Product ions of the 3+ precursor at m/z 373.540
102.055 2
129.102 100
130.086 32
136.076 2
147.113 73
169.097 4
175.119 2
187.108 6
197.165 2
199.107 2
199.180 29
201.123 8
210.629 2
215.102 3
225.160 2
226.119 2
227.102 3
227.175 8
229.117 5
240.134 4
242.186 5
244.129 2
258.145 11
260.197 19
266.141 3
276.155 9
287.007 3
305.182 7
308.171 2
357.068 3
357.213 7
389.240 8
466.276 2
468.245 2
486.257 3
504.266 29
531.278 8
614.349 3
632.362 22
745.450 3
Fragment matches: 129.10 (y1-H2O), 147.11 (y1), 130.09 (y1-NH3), 305.18 (y3), 102.06 (imm(E))
Possible identities:
  KVLTNEEASK (possible, 45%)
  KEVEEDLKK as its M+1 isotope (unlikely, 5%)
More than one sequence is compatible with the scan.

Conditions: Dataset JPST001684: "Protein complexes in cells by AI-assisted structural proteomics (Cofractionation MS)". The specimen is from Bacillus subtilis subsp. subtilis str. 168. Sample conditions: strain: 168. Digestion was done with trypsin. Instrument = Q Exactive.